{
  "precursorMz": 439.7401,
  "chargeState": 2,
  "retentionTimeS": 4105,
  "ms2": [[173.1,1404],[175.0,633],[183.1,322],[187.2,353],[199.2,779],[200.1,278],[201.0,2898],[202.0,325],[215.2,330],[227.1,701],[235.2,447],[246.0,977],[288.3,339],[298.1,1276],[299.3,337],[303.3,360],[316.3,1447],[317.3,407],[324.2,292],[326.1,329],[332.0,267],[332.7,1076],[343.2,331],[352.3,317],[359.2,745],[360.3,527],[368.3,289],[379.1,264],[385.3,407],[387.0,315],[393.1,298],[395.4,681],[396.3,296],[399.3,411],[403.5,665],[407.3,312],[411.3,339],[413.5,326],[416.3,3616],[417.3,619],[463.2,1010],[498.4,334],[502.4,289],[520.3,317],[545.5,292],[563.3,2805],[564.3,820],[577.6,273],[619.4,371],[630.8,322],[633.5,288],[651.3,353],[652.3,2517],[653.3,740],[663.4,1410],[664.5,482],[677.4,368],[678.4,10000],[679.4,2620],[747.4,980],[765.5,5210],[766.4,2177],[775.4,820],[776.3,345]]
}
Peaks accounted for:
| m/z | ion |
|---|---|
| 175.0 | y1 |
| 246.0 | y2 |
| 359.2 | y3 |
| 416.3 | y4 |
| 563.3 | y5 |
| 678.4 | y6 |
| 765.5 | y7 |
| 201.0 | b2 |
| 316.3 | b3 |
| 463.2 | b4 |
| 520.3 | b5 |
| 747.4 | y7-H2O |
| 183.1 | b2-H2O |
| 298.1 | b3-H2O |
| 173.1 | a2 |
| 288.3 | a3 |
| 417.3 | y4 isotope |
| 564.3 | y5 isotope |
| 679.4 | y6 isotope |
| 766.4 | y7 isotope |
Leading candidate: ISDFGIAR
Est. probability: 25%
Other possibilities: LSDFGLAR 25%; LSDFGIAR 25%; ISDFGLAR 25%
The sequence fits with Ile and with Leu.

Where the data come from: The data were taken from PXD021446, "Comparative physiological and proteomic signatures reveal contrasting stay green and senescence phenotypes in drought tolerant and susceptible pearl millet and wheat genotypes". Species in the dataset: Triticum aestivum and [Pennisetum] glaucum subsp. monodii. The sample: extract: total protein, SDS-PAGE pre-fractionated, in-gel tryptic digest. Digested with trypsin. Spectra were acquired by CID fragmentation; the instrument was LTQ Orbitrap Elite. MS2 resolution: low (0.5 m/z tolerance).